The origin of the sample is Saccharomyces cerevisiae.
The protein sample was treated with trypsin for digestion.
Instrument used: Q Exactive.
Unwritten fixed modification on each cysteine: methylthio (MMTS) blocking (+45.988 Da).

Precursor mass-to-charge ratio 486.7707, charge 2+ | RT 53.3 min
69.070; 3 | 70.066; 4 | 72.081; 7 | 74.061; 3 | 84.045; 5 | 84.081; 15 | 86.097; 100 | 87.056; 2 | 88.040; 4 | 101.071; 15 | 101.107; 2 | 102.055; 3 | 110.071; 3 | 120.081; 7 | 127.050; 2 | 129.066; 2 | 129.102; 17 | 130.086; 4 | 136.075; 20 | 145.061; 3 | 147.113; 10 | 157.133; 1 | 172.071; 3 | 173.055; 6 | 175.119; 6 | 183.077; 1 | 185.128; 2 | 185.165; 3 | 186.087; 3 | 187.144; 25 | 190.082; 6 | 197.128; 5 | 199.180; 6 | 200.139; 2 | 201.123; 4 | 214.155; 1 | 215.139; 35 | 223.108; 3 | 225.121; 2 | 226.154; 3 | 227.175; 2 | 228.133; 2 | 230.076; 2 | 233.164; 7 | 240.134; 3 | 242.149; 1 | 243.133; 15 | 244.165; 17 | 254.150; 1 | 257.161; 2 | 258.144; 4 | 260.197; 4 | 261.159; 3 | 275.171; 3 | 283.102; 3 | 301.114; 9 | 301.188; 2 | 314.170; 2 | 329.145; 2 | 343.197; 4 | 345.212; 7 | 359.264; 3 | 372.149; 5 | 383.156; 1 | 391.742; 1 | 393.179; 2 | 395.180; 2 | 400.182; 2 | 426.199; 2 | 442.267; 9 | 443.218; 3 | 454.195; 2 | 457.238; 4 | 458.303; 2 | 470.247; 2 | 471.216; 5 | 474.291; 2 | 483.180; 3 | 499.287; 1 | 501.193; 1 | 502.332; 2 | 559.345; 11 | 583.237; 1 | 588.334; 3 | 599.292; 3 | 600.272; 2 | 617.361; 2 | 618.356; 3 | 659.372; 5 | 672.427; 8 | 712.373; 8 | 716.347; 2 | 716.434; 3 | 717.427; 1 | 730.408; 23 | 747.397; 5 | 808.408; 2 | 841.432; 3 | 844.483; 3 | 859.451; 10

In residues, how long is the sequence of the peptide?
Peptide length = 9 residues.

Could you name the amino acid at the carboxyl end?
Lysine, i.e. K.

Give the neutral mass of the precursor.
In daltons, 971.527, from (m/z − 1.00728) × 2.

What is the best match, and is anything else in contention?
IEAANDVIK (secure)

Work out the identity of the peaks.
86.10 [Imm-L/I], 215.14 [a(2)+], 730.41 [y(7)+], 129.10 [y(1)-H2O+], 84.08 [Imm-K-NH3], 243.13 [b(2)+], 147.11 [y(1)+], 859.45 [y(8)+], 301.11 [AND internal], 72.08 [Imm-V], 372.15 [AAND internal], 659.37 [y(6)+], 84.05 [Imm-E-H2O], 130.09 [y(1)-NH3+], 260.20 [y(2)+], 88.04 [Imm-D], 102.06 [Imm-E], 359.26 [y(3)+], 588.33 [y(5)+], 841.43 [y(8)-H2O+], 87.06 [Imm-N], 329.15 [NDV internal], 474.29 [y(4)+], 400.18 [ANDV internal], 101.11 [Imm-K], 225.12 [b(2)-H2O+], 314.17 [b(3)+]

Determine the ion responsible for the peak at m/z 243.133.
The peak at m/z 243.133 comes from b(2)+, that is, the first 2 residues (IE), charge 1+.

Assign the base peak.
Assignment for m/z 86.097: Imm-L/I, i.e. the immonium ion of leucine or isoleucine.

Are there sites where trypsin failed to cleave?
No site was missed.